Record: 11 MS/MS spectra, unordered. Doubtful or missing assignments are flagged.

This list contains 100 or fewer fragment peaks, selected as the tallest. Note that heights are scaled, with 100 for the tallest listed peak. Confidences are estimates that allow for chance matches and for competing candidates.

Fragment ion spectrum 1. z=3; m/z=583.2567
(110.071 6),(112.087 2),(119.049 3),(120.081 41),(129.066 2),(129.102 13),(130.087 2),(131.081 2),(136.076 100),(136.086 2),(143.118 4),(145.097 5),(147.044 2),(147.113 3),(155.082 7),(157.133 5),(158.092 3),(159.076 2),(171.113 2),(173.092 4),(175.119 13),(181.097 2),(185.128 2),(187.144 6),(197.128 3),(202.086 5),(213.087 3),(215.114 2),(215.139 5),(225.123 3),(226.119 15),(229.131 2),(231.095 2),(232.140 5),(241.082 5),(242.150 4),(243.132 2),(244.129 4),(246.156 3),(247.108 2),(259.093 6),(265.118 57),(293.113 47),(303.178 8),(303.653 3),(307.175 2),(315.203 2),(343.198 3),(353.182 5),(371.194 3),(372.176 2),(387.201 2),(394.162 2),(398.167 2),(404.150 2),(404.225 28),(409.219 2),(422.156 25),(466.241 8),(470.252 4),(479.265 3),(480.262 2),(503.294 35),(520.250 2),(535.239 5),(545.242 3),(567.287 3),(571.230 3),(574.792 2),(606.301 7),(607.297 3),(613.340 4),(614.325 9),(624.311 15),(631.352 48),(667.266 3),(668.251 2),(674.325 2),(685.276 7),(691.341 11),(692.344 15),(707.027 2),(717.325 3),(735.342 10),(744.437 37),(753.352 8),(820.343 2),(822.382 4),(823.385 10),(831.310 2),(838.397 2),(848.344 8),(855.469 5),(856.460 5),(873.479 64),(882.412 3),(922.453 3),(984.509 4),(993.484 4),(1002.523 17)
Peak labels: [(112.087, "imm(R-NH3)"), (120.081, "imm(F)"), (136.076, "imm(Y)"), (158.092, "y(1)-NH3"), (175.119, "y(1)"), (229.131, "y(2)-NH3"), (231.095, "a(2)"), (241.082, "b(2)-H2O"), (246.156, "y(2)"), (259.093, "b(2)"), (303.653, "y(6)-H2O^2"), (409.219, "y(3)"), (466.241, "y(4)"), (567.287, "y(5)"), (571.230, "b(5)"), (606.301, "y(6)-H2O"), (624.311, "y(6)"), (667.266, "b(6)-H2O"), (668.251, "b(6)-NH3"), (685.276, "b(6)"), (735.342, "y(7)-H2O"), (753.352, "y(7)"), (820.343, "a(7)"), (831.310, "b(7)-NH3"), (848.344, "b(7)"), (882.412, "y(8)-H2O")]
Possible peptides: {"EES[Dehydrated]DKNYFEGTGYAR": 0.40, "EESD[Dehydrated]KNYFEGTGYAR": 0.40}

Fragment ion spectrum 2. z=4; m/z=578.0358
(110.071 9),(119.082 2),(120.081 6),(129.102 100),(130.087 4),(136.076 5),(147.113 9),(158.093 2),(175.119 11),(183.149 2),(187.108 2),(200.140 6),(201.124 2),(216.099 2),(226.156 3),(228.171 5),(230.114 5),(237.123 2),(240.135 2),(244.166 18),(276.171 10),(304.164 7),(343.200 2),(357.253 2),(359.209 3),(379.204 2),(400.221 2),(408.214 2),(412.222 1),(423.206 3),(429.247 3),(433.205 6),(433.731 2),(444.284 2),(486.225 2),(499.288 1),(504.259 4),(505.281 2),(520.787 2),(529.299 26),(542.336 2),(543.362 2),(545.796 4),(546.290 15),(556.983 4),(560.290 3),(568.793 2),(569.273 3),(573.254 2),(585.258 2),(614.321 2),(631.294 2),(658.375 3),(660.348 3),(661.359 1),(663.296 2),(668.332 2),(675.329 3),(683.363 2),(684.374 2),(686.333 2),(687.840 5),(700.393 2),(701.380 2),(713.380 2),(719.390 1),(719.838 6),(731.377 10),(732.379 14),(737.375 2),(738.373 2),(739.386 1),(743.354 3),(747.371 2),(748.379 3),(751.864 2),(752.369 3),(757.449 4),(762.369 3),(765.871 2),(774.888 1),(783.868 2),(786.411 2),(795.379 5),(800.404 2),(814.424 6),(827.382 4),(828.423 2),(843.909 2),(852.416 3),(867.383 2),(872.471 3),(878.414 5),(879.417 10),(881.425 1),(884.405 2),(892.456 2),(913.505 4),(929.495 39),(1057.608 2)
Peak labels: [(158.093, "y(1)-NH3"), (175.119, "y(1)"), (200.140, "b(2)"), (304.164, "y(2)"), (412.222, "b(4)-NH3"), (429.247, "b(4)"), (433.205, "y(3)"), (542.336, "b(5)"), (546.290, "y(4)"), (631.294, "y(10)-CH4SO^2"), (663.296, "y(10)^2"), (675.329, "y(5)"), (687.840, "y(11)-CH4SO^2"), (719.838, "y(11)^2"), (751.864, "y(12)-CH4SO^2"), (752.369, "y(12)-CH4SO^2 isotope"), (762.369, "y(6)"), (765.871, "b(13)-NH3^2"), (783.868, "y(12)^2"), (795.379, "y(13)-CH4SO^2"), (827.382, "y(13)^2"), (884.405, "y(14)^2")]
Possible peptides: {"AKTQINSQLRPM[Oxidation]M[Dioxidation]SELEER": 0.80, "AKTQINSQLRP[Oxidation]MM[Dioxidation]SELEER": 0.10}

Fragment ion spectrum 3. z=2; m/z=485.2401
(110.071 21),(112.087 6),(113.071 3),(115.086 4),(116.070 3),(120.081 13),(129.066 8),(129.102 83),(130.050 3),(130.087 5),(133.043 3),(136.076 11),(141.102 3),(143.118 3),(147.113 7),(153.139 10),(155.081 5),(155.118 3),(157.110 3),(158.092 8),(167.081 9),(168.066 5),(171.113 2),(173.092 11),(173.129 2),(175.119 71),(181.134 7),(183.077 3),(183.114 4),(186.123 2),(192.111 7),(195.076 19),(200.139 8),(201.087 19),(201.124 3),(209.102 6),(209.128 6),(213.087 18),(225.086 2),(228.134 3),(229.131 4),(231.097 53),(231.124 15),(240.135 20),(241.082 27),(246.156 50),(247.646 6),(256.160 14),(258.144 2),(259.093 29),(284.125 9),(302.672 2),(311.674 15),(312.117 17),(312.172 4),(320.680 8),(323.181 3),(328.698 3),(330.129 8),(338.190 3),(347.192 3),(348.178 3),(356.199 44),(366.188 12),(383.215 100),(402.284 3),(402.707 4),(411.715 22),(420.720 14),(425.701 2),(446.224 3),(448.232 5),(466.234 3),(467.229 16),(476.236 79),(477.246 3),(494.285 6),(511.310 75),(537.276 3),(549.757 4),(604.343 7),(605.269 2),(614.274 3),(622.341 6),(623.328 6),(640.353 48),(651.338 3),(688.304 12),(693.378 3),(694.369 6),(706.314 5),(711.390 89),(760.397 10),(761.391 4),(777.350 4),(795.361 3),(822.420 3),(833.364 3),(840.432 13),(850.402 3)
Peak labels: [(110.071, "imm(H)"), (112.087, "imm(R-NH3)"), (157.110, "y(1)-H2O"), (158.092, "y(1)-NH3"), (173.092, "int EA-CO"), (175.119, "y(1)"), (183.077, "int EA-H2O"), (201.087, "int EA"), (209.102, "int HA"), (229.131, "y(2)-NH3"), (231.097, "a(2)"), (240.135, "int EK-H2O"), (241.082, "b(2)-H2O"), (246.156, "y(2)"), (247.646, "y(4)-NH3^2"), (256.160, "y(4)^2"), (258.144, "int EK"), (259.093, "b(2)"), (311.674, "y(5)-H2O^2"), (312.117, "b(3)-H2O"), (320.680, "y(5)^2"), (330.129, "b(3)"), (347.192, "y(6)-H2O^2"), (356.199, "y(6)^2"), (366.188, "y(3)-NH3"), (383.215, "y(3)"), (411.715, "y(7)-H2O^2"), (420.720, "y(7)^2"), (476.236, "precursor-H2O^2"), (494.285, "y(4)-NH3"), (511.310, "y(4)"), (622.341, "y(5)-H2O"), (623.328, "y(5)-NH3"), (640.353, "y(5)"), (693.378, "y(6)-H2O"), (694.369, "y(6)-NH3"), (706.314, "b(6)-H2O"), (711.390, "y(6)"), (777.350, "b(7)-H2O"), (795.361, "b(7)"), (822.420, "y(7)-H2O"), (840.432, "y(7)")]
Possible peptides: {"EEAEKHAR": 0.99}
Modifications: none
Molecular formula: C39H64N14O15
Calculated monoisotopic mass: 968.4676 Da
Precursor error: -2.0 ppm
Bonds covered: 7 of 7

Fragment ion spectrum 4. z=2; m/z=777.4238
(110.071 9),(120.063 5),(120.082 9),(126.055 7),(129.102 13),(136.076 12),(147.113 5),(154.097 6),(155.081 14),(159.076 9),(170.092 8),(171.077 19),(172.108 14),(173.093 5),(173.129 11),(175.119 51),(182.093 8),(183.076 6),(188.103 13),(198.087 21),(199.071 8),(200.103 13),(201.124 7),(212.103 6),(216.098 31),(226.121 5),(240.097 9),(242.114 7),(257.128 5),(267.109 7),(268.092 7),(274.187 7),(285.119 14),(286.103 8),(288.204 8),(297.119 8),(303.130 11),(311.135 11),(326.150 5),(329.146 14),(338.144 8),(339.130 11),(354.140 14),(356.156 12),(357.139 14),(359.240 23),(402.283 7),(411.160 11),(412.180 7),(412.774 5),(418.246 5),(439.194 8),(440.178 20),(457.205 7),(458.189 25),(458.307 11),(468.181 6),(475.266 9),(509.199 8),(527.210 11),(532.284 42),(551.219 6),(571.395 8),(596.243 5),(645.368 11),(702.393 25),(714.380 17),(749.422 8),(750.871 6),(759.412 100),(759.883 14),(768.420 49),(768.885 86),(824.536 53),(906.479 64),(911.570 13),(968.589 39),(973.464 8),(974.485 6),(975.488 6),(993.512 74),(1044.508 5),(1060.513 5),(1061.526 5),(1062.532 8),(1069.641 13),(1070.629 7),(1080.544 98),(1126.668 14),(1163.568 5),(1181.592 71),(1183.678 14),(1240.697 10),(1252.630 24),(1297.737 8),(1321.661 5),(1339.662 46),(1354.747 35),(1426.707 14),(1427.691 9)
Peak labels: [(172.108, "a(2)"), (175.119, "y(1)"), (182.093, "b(2)-H2O"), (183.076, "b(2)-NH3"), (198.087, "int GGT-H2O"), (200.103, "b(2)"), (216.098, "int GGT"), (240.097, "b(3)-NH3"), (242.114, "int GSP"), (257.128, "b(3)"), (288.204, "y(2)"), (297.119, "b(4)-NH3"), (303.130, "int GTGS"), (354.140, "b(5)-NH3"), (359.240, "y(3)"), (411.160, "b(6)-NH3"), (458.307, "y(4)"), (468.181, "b(7)-NH3"), (571.395, "y(5)"), (768.420, "precursor-H2O^2"), (824.536, "y(7)"), (911.570, "y(8)"), (968.589, "y(9)"), (1069.641, "y(10)"), (1126.668, "y(11)"), (1183.678, "y(12)"), (1240.697, "y(13)"), (1297.737, "y(14)"), (1354.747, "y(15)")]
Possible peptides: {"QAGGGGGTGSPK[Formyl]LVALR": 0.90}
Modifications: formylation on K12
Molecular formula: C65H112N22O22
Calculated monoisotopic mass: 1552.8322 Da
Precursor error: +0.6 ppm
Bonds covered: 14 of 16

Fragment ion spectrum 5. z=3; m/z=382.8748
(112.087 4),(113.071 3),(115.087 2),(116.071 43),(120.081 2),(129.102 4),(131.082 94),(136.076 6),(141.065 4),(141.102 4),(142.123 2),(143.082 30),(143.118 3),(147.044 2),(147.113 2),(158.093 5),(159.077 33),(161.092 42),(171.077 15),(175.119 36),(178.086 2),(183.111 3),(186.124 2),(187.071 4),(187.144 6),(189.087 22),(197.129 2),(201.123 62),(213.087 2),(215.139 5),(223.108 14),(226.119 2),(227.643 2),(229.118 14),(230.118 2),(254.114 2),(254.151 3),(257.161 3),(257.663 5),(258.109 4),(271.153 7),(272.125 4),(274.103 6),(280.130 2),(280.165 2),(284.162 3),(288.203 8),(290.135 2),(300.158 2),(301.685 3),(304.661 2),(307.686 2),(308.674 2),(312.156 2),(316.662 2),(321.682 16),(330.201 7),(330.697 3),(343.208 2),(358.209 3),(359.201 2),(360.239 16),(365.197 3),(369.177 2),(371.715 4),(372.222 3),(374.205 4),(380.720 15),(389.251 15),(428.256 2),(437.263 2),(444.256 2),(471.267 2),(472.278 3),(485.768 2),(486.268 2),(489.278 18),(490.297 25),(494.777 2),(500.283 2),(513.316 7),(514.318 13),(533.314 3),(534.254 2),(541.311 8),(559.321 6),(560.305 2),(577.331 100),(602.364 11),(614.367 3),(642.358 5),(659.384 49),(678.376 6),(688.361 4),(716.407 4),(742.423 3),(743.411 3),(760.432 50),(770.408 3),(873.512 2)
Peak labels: [(112.087, "imm(R-NH3)"), (131.082, "a(2)"), (141.065, "b(2)-H2O"), (158.093, "y(1)-NH3"), (159.077, "b(2)"), (175.119, "y(1)"), (187.071, "int AD"), (187.144, "int LT-CO"), (197.129, "int LT-H2O"), (201.123, "int DL-CO"), (215.139, "int LT"), (229.118, "int DL"), (274.103, "b(3)"), (300.158, "int ADL"), (301.685, "y(4)^2"), (321.682, "y(5)-NH3^2"), (343.208, "y(2)-NH3"), (360.239, "y(2)"), (369.177, "b(4)-H2O"), (371.715, "y(6)-H2O^2"), (380.720, "y(6)^2"), (428.256, "y(7)-H2O^2"), (437.263, "y(7)^2"), (471.267, "y(3)-H2O"), (485.768, "y(8)-H2O^2"), (486.268, "y(8)-H2O^2 isotope"), (489.278, "y(3)"), (494.777, "y(8)^2"), (602.364, "y(4)"), (642.358, "y(5)-NH3"), (659.384, "y(5)"), (742.423, "y(6)-H2O"), (743.411, "y(6)-NH3"), (760.432, "y(6)"), (873.512, "y(7)")]
Possible peptides: {"SADLTGLEK[Carbamidomethyl]R": 0.75}

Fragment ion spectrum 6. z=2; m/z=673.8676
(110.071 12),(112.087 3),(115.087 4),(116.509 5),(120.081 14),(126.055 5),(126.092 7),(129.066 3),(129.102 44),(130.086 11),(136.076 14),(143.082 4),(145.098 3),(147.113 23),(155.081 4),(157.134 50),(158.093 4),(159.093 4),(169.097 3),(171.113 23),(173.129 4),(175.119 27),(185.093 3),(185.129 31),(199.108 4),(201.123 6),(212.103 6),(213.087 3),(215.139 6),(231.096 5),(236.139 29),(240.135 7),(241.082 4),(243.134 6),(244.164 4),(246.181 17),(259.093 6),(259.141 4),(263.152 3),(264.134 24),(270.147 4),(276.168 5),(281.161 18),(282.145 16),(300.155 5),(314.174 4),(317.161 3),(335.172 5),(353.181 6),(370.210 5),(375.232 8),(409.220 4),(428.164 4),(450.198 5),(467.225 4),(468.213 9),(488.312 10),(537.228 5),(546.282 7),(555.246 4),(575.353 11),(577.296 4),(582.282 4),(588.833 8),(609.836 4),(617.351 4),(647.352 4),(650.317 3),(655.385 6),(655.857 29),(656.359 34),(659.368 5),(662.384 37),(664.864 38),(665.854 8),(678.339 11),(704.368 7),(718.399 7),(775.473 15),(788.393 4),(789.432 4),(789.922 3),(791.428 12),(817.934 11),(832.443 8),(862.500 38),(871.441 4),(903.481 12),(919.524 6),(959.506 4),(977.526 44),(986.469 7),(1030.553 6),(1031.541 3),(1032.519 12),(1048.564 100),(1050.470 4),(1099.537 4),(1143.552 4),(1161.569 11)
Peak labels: [(112.087, "imm(R-NH3)"), (143.082, "a(1)"), (158.093, "y(1)-NH3"), (175.119, "y(1)"), (259.141, "y(2)-NH3"), (276.168, "y(2)"), (281.161, "b(2)-H2O"), (282.145, "b(2)-NH3"), (353.181, "b(3)-NH3"), (370.210, "b(3)"), (375.232, "y(3)"), (467.225, "b(4)-H2O"), (468.213, "b(4)-NH3"), (555.246, "b(5)-NH3"), (575.353, "y(5)"), (588.833, "y(11)^2"), (662.384, "y(6)"), (664.864, "precursor-H2O^2"), (775.473, "y(7)"), (862.500, "y(8)"), (959.506, "y(9)-H2O"), (977.526, "y(9)"), (1030.553, "y(10)-H2O"), (1031.541, "y(10)-NH3"), (1048.564, "y(10)")]
Possible peptides: {"[Acetyl]-QKADSLSSLVTR": 0.70, "QK[Acetyl]ADSLSSLVTR": 0.20}

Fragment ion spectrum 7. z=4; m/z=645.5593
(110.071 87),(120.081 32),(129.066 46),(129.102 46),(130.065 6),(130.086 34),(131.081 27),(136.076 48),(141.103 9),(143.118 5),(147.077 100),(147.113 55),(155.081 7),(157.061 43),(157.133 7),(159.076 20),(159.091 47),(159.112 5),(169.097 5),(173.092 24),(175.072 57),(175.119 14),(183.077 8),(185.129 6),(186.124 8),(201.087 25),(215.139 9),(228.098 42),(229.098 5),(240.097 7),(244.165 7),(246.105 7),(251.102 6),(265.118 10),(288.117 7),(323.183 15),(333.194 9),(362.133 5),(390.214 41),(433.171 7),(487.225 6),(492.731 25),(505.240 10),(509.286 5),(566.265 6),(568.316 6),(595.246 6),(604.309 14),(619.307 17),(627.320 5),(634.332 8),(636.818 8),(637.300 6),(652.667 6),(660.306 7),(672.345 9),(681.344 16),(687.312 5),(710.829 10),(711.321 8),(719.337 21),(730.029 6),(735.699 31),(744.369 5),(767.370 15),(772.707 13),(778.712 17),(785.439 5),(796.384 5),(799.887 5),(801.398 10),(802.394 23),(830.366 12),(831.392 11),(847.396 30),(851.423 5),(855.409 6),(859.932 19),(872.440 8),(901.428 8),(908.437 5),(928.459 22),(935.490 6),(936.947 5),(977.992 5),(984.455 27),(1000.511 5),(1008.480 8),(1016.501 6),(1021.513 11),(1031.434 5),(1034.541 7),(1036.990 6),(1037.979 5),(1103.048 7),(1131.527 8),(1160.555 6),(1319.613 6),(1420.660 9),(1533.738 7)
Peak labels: [(110.071, "imm(H)"), (120.081, "imm(F)"), (129.102, "y(1)-H2O"), (130.086, "y(1)-NH3"), (131.081, "int SA-CO"), (136.076, "imm(Y)"), (147.077, "a(2)"), (147.113, "y(1)"), (157.061, "b(2)-H2O"), (159.076, "int SA"), (159.091, "imm(W)"), (173.092, "int AE-CO"), (175.072, "b(2)"), (183.077, "int AE-H2O"), (201.087, "int AE"), (215.139, "int IT"), (228.098, "b(3)-H2O"), (246.105, "b(3)"), (251.102, "int YS"), (323.183, "int HK[Carbamidomethyl]"), (333.194, "y(2)"), (390.214, "y(3)"), (487.225, "y(4)-H2O"), (492.731, "y(8)^2"), (505.240, "y(4)"), (509.286, "int SVHK[Carbamidomethyl]"), (566.265, "y(9)^2"), (604.309, "y(5)"), (619.307, "y(15)^3"), (660.306, "y(11)^2"), (681.344, "y(17)^3"), (710.829, "y(12)^2"), (719.337, "y(6)"), (735.699, "y(18)^3"), (767.370, "y(13)^2"), (778.712, "y(19)^3"), (802.394, "y(20)^3"), (830.366, "y(7)-NH3"), (831.392, "y(21)^3"), (847.396, "y(7)"), (851.423, "y(14)-NH3^2"), (859.932, "y(14)^2"), (928.459, "y(15)^2"), (977.992, "y(16)^2"), (984.455, "y(8)"), (1021.513, "y(17)^2"), (1103.048, "y(18)^2"), (1131.527, "y(9)"), (1319.613, "y(11)"), (1420.660, "y(12)"), (1533.738, "y(13)")]
Possible peptides: {"SSAEYSVHK[Carbamidomethyl]ITSTFHQDVDGWK": 0.85}
Modifications: carbamidomethylation on K9
Molecular formula: C114H167N31O38
Calculated monoisotopic mass: 2578.2088 Da
Precursor error: -0.3 ppm
Bonds covered: 20 of 21

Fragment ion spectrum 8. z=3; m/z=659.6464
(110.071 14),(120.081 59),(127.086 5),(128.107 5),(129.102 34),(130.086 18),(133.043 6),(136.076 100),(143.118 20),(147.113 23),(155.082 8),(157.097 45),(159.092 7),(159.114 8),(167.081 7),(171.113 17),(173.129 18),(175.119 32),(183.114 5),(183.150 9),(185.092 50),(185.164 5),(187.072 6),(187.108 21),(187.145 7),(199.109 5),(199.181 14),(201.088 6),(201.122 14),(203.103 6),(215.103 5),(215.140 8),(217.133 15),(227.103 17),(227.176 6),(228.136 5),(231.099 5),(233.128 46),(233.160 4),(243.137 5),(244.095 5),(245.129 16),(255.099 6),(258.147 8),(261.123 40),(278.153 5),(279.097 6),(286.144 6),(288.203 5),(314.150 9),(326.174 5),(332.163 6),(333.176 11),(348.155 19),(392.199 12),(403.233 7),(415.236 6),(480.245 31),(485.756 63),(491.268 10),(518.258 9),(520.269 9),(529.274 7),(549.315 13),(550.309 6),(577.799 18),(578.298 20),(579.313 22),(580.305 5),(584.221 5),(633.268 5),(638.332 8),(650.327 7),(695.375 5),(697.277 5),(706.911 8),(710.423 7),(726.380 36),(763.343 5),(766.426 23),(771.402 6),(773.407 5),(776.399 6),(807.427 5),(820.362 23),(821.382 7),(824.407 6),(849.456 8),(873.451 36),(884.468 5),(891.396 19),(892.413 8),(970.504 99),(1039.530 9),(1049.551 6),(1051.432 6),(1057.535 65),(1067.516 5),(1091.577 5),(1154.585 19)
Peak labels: [(120.081, "imm(F)"), (136.076, "imm(Y)"), (143.118, "a(2)"), (171.113, "b(2)"), (175.119, "y(1)"), (258.147, "b(3)"), (403.233, "y(3)"), (518.258, "b(5)"), (763.343, "y(6)"), (820.362, "y(7)"), (891.396, "y(8)"), (1067.516, "b(10)-H2O")]
Possible peptides: {"GISPYFGYSIAGNMDLDR as its M+1 isotope": 0.90}
Modifications: none
Molecular formula: C88H130N22O28S
Calculated monoisotopic mass: 1974.9146 Da
Bonds covered: 8 of 17

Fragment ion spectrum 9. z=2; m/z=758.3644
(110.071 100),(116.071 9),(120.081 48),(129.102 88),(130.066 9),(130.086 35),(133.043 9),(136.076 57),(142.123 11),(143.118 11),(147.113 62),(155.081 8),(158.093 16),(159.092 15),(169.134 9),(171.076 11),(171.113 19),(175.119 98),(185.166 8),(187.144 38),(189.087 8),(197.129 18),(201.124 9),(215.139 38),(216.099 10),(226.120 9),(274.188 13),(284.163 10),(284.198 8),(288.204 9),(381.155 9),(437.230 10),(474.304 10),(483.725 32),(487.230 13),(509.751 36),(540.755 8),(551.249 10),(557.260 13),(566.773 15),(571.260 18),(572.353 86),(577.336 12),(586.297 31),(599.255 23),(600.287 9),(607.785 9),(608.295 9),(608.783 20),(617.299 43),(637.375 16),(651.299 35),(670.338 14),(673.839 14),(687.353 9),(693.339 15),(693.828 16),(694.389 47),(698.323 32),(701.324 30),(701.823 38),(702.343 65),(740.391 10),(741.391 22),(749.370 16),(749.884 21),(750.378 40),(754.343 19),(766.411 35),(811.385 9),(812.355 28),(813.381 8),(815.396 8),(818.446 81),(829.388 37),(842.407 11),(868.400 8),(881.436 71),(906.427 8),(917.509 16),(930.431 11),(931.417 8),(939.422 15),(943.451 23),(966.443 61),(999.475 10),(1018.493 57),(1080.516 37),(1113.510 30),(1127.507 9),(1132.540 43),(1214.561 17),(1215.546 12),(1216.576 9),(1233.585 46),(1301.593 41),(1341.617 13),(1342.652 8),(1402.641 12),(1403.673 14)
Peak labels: [(110.071, "imm(H)"), (120.081, "imm(F)"), (129.102, "y(1)-H2O"), (130.086, "y(1)-NH3"), (147.113, "y(1)"), (159.092, "imm(W)"), (187.144, "a(2)"), (197.129, "b(2)-H2O"), (215.139, "b(2)"), (284.163, "b(3)-H2O"), (381.155, "int HQD"), (483.725, "y(8)^2"), (487.230, "y(4)"), (557.260, "y(9)^2"), (586.297, "y(5)"), (607.785, "y(10)^2"), (651.299, "y(11)^2"), (687.353, "b(6)"), (701.324, "y(6)"), (701.823, "y(12)^2"), (812.355, "y(7)-NH3"), (829.388, "y(7)"), (930.431, "b(8)"), (966.443, "y(8)"), (1113.510, "y(9)"), (1214.561, "y(10)"), (1301.593, "y(11)"), (1402.641, "y(12)")]
Possible peptides: {"ITSTFHQDVD[Dehydrated]GWK": 0.80}

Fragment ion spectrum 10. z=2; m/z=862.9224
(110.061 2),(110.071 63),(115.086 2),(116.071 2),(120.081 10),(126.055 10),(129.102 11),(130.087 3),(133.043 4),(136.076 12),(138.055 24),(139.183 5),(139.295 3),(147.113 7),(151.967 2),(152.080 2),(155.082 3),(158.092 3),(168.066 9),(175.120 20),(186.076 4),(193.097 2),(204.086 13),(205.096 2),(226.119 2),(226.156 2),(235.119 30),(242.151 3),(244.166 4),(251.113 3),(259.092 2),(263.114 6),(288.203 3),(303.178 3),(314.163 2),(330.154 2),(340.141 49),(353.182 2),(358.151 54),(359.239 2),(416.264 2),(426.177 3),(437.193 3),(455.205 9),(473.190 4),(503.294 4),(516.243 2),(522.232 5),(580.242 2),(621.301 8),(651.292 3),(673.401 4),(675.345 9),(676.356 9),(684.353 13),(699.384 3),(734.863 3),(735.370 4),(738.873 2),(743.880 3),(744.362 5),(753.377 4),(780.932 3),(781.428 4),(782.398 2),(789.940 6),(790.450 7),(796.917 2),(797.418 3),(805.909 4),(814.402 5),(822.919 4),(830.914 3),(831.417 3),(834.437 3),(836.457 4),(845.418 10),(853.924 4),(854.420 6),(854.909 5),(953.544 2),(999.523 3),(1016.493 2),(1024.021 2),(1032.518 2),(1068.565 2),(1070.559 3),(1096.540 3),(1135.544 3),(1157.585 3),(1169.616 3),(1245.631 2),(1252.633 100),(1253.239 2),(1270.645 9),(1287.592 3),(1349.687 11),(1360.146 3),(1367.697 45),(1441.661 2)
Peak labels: [(110.071, "imm(H)"), (136.076, "imm(Y)"), (158.092, "y(1)-NH3"), (175.120, "y(1)"), (193.097, "a(2)"), (235.119, "int HP"), (242.151, "int QL"), (288.203, "y(2)"), (330.154, "a(3)"), (340.141, "b(3)-H2O"), (358.151, "b(3)"), (416.264, "y(3)"), (437.193, "b(4)-H2O"), (455.205, "b(4)"), (503.294, "y(4)"), (673.401, "y(6)"), (675.345, "y(12)-H2O^2"), (684.353, "y(12)^2"), (743.880, "y(13)-H2O^2"), (744.362, "y(13)-NH3^2"), (836.457, "y(7)"), (853.924, "precursor-H2O^2"), (854.420, "precursor-H2O^2 isotope"), (999.523, "y(8)"), (1070.559, "y(9)"), (1252.633, "y(11)-H2O"), (1270.645, "y(11)"), (1349.687, "y(12)-H2O"), (1367.697, "y(12)")]
Possible peptides: {"GYHPP[Oxidation]SAYYAVSQLR": 0.75}

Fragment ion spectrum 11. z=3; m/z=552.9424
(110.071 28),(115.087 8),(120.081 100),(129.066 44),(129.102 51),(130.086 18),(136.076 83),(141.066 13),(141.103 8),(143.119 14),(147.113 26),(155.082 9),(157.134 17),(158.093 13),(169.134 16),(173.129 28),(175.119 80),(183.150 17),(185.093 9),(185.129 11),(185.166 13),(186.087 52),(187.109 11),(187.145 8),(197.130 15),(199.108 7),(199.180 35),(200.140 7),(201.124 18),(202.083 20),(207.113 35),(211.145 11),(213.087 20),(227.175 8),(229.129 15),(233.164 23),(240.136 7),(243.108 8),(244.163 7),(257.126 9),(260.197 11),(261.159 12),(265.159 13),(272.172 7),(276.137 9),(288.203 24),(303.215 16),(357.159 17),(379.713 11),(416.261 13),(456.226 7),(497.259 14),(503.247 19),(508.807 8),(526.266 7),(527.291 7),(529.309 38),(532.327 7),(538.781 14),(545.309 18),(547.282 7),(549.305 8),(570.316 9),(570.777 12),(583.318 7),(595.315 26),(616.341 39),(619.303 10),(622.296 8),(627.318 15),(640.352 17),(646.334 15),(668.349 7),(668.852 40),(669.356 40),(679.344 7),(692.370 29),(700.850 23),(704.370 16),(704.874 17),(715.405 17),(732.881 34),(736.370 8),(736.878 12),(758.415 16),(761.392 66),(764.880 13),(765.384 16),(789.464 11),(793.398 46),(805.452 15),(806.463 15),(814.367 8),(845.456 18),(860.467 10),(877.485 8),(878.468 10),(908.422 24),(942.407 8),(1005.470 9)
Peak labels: -
Possible peptides: no peptide assigned

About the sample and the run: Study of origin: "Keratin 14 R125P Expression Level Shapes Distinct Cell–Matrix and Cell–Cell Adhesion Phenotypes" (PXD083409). The sample was taken from Homo sapiens. Sample conditions: material: integrin adhesion complexes from keratinocytes; time: 72 h culture; extract: DTBP-crosslinked integrin adhesion complex isolation, in-gel trypsin digestion. Peptides were generated by digestion with trypsin. Data acquired on Q Exactive HF.